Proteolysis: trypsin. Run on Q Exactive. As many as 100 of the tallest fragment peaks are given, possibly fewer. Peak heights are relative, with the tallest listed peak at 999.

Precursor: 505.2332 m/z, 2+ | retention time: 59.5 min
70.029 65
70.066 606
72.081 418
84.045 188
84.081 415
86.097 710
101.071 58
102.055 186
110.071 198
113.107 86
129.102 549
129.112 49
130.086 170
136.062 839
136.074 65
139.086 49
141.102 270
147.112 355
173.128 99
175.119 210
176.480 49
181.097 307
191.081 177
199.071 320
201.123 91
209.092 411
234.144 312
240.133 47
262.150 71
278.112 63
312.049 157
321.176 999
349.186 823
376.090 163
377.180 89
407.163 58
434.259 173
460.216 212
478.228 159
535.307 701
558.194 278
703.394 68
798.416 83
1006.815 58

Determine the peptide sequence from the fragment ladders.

The precursor m/z of 505.2332 at charge 2+ translates to a neutral mass of 1008.452 Da.

The y series is read from the C-terminus and starts from water plus a proton (19.018):
y1 147.112: +128.094 = K
y2 234.144: +87.032 = S
y3 321.176: +87.032 = S
y4 434.259: +113.083 = L/I
y5 535.307: +101.048 = T
Taking the last y ion from MH+ leaves 474.15 = a gap of unknown composition

b series read N-terminus first; origin at a proton (1.007):
b2 209.092: +208.085 = maybe A + H; order not shown
b3 376.090: +166.998 = S(+79.97)

From b 376.090, y 535.307 and the neutral mass: 99.07 = V

Partial sequence: <208.085>S(+79.97)VTLSSK. Leu and Ile weigh the same, so both are written L.

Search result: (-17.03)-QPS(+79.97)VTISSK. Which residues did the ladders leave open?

Gap 208.085 -> (-17.03)-QP (208.085)
Whole peptide: calculated 1008.453 Da, measured 1008.452.

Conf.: high, 99%
Assigned peaks:
147.112,y1
234.144,y2
321.176,y3
434.259,y4
535.307,y5
209.092,b2
376.090,b3
129.102,y1-H2O
130.086,y1-NH3
703.394,y7-H3PO4
191.081,b2-H2O
278.112,b3-H3PO4
377.180,b4-H3PO4
478.228,b5-H3PO4
558.194,b5-H2O
84.045,a1
181.097,a2
173.128,internal-VT-CO
201.123,internal-VT
70.066,immonium P
72.081,immonium V
84.081,immonium K-NH3
86.097,immonium L/I
101.071,immonium Q